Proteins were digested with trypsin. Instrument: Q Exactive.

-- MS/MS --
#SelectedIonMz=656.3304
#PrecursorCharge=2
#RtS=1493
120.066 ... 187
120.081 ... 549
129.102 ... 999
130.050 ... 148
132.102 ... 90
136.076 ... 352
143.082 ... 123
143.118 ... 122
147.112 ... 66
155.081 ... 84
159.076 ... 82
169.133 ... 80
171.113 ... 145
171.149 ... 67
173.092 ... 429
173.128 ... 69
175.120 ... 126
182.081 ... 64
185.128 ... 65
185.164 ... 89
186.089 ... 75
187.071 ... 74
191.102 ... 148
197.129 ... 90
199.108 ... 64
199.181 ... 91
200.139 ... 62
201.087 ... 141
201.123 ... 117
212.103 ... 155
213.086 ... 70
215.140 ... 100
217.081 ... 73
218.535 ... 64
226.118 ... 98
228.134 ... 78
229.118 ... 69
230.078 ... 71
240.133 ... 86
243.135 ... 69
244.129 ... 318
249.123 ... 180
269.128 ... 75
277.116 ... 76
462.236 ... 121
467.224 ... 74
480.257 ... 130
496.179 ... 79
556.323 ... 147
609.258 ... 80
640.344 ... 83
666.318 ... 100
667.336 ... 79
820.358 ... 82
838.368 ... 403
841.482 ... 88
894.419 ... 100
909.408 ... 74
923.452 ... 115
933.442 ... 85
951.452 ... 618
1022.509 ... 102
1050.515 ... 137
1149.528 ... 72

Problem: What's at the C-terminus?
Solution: T, threonine.

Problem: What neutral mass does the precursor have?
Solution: 1310.646 Da, obtained as 2 × (m/z − 1.00728).

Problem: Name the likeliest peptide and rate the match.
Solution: GTALHGEGDLVAAT
Chance of being right: 0.99
Also possible: none in contention

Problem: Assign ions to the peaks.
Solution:
120.066,y1
191.102,y2
159.076,b2
480.257,b5
666.318,b7
838.368,b9
951.452,b10
1050.515,b11
173.092,y2-H2O
244.129,y3-H2O
212.103,b3-H2O
820.358,b9-H2O
933.442,b10-H2O
467.224,b10-H2O 2+
923.452,a10

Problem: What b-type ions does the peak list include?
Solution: b2, b5, b7, b9, b10 and b11.

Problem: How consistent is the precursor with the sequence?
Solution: A theoretical m/z of 656.3306 puts the error at -0.3 ppm.

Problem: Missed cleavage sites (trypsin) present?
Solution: Zero.